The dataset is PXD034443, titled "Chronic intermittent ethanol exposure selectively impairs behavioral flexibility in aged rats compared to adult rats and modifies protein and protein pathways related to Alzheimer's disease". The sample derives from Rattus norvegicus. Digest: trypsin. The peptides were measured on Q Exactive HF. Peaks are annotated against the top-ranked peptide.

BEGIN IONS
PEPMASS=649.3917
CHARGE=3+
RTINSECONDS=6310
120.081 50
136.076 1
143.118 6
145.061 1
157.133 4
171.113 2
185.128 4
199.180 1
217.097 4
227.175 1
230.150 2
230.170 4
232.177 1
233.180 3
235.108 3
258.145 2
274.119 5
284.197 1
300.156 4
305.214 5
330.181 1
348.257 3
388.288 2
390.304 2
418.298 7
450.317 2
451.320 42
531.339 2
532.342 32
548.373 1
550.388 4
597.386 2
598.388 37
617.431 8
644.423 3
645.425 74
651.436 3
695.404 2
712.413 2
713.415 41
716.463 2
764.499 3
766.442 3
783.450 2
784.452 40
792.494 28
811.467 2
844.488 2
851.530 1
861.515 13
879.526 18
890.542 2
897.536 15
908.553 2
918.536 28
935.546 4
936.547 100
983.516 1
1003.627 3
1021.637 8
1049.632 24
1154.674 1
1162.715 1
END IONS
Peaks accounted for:
936.547	b6
645.425	b3
120.081	imm(F)
451.320	y1
713.415	y3
784.452	y4
598.388	y2
532.342	b2
918.536	b6-H2O
792.494	b4
1049.632	b7
879.526	b5
897.536	y5
861.515	b5-H2O
617.431	a3
1021.637	a7
418.298	b1
143.118	internal GI-CO
305.214	whole tag
300.156	internal LAD
217.097	internal FS-H2O
185.128	internal LA
157.133	internal LA-CO
764.499	a4
235.108	internal FS
766.442	y4-H2O
695.404	y3-H2O
258.145	internal SGI
171.113	internal GI
908.553	a6
390.304	a1
145.061	internal SG
199.180	internal IL-CO
851.530	a5
227.175	internal IL
1154.674	y8
284.197	internal GIL
1162.715	b8
Possible sequences:
1. (tmtpro)-LNIFSGILADFK(tmtpro) [0.99]
Modified residues: a TMTpro tag on the N-terminus and a TMTpro tag on K12
Formula: C80[13C]14H150N16[15N]4O23
Precursor mass error: -0.1 ppm
Bond coverage: 11 of 11
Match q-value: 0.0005